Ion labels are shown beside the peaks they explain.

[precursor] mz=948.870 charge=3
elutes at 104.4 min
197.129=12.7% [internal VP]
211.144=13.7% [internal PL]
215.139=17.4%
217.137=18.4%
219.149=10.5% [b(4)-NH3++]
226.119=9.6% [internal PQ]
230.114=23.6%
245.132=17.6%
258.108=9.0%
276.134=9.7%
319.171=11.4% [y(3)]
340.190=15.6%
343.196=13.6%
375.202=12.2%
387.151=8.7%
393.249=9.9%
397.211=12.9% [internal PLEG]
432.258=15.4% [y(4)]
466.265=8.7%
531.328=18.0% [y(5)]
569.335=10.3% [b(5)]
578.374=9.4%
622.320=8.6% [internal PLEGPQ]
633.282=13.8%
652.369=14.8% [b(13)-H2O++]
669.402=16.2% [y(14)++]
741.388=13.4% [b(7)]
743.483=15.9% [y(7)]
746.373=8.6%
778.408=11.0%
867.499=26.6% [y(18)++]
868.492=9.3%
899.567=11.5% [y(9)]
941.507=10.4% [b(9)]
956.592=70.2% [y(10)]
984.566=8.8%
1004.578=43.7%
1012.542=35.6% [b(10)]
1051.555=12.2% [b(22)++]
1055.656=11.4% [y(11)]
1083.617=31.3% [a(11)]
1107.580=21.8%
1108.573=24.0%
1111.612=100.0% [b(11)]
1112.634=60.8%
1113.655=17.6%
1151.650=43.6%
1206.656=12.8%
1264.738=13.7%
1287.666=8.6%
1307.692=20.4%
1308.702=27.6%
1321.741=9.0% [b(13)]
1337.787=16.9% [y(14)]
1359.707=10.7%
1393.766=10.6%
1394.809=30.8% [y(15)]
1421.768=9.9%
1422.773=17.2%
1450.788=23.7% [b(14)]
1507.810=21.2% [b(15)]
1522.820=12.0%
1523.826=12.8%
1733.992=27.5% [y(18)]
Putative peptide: ALLRDGDTVAVPLEGPQGVGGVLVVLGSR (high)
Monoisotopic mass: 2843.5869 Da
Explained intensity: 51%
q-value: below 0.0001
Protein: histidine kinase (MXAN_3290, Q1D784)
Residues: 86-114
Stretches of unproven order: A1-D5, G6-D7, T8-V9, P12-L13, P16-G18, G21-V22, L23-V24, G27-R29
Probable second peptide in the scan: VFQEEIFGPVVSVATFK/2 at m/z 949.01, with b(3) 375.202, y(4) 466.265, b(6) 746.373, y(10) 1004.578, y(11) 1151.650, y(12) 1264.738, y(13) 1393.766, y(14) 1522.820

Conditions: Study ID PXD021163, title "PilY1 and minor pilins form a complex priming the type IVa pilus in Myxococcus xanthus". The specimen is from Myxococcus xanthus DK 1622. Conditions of this sample: strain: DK1622 derivative. Protease: trypsin. Acquired on Q Exactive.